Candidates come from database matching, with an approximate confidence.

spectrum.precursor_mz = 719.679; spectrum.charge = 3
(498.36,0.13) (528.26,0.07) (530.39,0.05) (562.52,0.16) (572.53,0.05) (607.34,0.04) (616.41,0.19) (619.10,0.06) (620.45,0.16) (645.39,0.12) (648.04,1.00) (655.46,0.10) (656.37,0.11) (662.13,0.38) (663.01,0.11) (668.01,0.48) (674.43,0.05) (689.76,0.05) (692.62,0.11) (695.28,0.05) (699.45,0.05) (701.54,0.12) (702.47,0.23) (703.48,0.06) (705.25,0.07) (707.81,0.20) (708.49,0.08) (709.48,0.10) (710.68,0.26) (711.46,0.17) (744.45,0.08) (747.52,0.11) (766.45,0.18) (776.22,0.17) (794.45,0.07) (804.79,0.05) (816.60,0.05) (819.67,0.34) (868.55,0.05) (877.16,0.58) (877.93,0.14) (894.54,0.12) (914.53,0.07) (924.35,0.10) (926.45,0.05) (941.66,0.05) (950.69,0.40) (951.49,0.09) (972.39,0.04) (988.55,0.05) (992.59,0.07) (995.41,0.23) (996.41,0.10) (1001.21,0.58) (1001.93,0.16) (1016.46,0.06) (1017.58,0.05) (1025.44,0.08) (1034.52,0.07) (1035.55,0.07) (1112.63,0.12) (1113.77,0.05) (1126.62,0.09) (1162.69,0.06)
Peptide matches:
  GVTFDSGGISLKPGTAMDEM(+15.99)K	low
  GVTFDSGGISLKPGTAM(+15.99)DEMK	low
Neutral mass: 2156.015 Da
Assigned peaks (best match): 995.41 y9, 498.36 y9++, 562.52 y10++, 619.10 y11++, 662.13 y12++, 747.52 y14++, 776.22 y15++, 819.67 y16++, 877.16 y17++, 950.69 y18++, 1001.21 y19++, 668.01 y19+++, 607.34 b6, 1034.52 b11, 1162.69 b12, 709.48 b15++, 1016.46 b11-H2O, 996.41 y9 13C, 1017.58 b11-H2O 13C

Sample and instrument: The study's record names Bathymodiolus thermophilus and Bathymodiolus azoricus. The sample: material: gill tissue. Enzyme used for proteolysis: trypsin. Fragments were measured at unit resolution, so match them within 0.5 m/z.